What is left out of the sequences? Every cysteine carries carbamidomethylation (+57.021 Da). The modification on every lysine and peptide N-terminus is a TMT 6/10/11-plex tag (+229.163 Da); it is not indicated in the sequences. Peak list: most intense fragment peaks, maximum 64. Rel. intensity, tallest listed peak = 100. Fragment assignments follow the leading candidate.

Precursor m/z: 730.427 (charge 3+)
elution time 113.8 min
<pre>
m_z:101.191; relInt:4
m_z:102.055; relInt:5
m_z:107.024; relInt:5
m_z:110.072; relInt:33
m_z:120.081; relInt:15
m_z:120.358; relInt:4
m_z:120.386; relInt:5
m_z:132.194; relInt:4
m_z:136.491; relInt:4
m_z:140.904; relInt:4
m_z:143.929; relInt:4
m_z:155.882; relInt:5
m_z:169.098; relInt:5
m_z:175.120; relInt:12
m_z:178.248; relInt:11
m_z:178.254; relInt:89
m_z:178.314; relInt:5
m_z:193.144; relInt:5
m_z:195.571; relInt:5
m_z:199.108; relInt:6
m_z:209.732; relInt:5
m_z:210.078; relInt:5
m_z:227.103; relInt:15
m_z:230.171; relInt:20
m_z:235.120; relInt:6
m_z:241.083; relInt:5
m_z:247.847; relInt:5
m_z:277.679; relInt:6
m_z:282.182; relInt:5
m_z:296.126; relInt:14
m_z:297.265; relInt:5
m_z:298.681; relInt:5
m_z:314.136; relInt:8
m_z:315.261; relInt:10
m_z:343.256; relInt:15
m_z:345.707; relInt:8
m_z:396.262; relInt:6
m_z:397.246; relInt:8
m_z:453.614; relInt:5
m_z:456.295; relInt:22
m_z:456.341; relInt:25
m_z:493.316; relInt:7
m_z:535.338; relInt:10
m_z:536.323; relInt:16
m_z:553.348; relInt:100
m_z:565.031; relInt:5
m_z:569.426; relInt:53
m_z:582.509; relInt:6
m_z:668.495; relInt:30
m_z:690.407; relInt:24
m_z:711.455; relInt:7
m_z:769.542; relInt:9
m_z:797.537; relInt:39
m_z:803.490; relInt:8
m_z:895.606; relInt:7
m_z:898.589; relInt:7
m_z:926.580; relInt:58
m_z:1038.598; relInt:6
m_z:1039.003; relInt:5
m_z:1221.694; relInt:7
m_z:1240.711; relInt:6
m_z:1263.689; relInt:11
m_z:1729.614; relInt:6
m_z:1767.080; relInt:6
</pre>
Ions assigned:
m/z 175.12: y1 +R
m/z 456.30: y4 +PAI
m/z 553.35: y5 +P
m/z 690.41: y6 +H
m/z 345.71: y6^2
m/z 803.49: y7 +L
m/z 1263.69: y11
m/z 343.26: b1 +I
m/z 456.34: b2 +L
m/z 569.43: b3 +L
m/z 668.50: b4 +V
m/z 797.54: b5 +E
m/z 926.58: b6 +E
m/z 536.32: y5-NH3
m/z 1221.69: b9-H2O
m/z 315.26: a1
m/z 769.54: a5
m/z 898.59: a6
m/z 169.10: PA internal
m/z 199.11: EP-CO internal
m/z 227.10: EP internal
m/z 235.12: HP internal
m/z 282.18: PAI internal
m/z 296.13: PES-H2O internal
m/z 314.14: PES internal
m/z 102.06: immonium E
m/z 110.07: immonium H
m/z 120.08: immonium F
m/z 230.17: cleaved tag
Top hit: ILLVEEPESFLHPPAIR
Est. probability: 99%
Formula: C100[13C]4H166N23[15N]O27 | Share of listed intensity explained: 68% | Species: Desulfitobacterium hafniense | Residues whose order the peaks leave open: P7-F10, P14-I16

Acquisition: Sample organism: Desulfitobacterium hafniense DCB-2. Experimental condition: strain: DCB-2; material: cells; extract: OFF-Gel peptide fraction; fraction: 03. Protein cleavage by trypsin. These are HCD spectra acquired on Orbitrap Fusion Lumos.